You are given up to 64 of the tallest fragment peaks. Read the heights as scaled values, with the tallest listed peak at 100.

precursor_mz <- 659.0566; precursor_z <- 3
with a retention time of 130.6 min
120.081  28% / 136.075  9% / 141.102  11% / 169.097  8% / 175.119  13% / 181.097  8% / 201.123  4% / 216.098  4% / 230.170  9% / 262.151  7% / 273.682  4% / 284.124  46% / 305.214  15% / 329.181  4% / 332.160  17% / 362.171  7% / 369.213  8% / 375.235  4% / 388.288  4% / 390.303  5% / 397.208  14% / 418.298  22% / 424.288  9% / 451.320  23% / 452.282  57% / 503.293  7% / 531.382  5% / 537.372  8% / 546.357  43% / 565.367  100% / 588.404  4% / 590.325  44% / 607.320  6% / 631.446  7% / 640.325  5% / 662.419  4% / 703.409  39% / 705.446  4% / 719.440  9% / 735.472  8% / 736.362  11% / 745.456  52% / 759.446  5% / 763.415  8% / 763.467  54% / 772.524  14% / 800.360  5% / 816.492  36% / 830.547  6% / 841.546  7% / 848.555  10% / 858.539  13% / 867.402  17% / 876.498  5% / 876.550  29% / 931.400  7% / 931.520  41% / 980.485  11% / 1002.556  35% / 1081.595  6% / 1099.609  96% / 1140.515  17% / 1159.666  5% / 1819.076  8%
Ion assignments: imm F (120.081); internal PA-CO (141.102); internal PA (169.097); y1 (175.119); internal LS (201.123); internal SQ (216.098); y2 (262.151); internal PAD (284.124); whole tag (305.214); internal LSQ (329.181); y3 (375.235); internal LPAD (397.208); a1 (424.288); b1 (452.282); y4 (503.293); a2 (537.372); b2 (565.367); y5 (590.325); b3 (662.419); y6 (703.409); a4 (735.472); b4-H2O (745.456); b4 (763.467); y7 (816.492); a5 (848.555); b5-H2O (858.539); b5 (876.550); y8 (931.520); y9 (1002.556); y10-H2O (1081.595); y10 (1099.609); b8 (1159.666)
Plausible peptides: {"(+304.21)-FLPTLPADLLSQLSR": "high"}
PTMs: a TMTpro tag on the N-terminus
Source protein: Testis-expressed protein 10 (Tex10, Q3URQ0)
Species: Mus musculus
Measured neutral mass: 1974.148 Da
Specificity: one end was not made by the enzyme

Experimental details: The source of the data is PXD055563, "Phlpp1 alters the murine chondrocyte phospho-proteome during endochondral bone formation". The origin of the sample is Mus musculus. Conditions of this sample: material: chondrocytes; extract: total protein (unenriched); fraction: 03. Enzymatic digestion was performed using trypsin. Recorded on Orbitrap Fusion Lumos.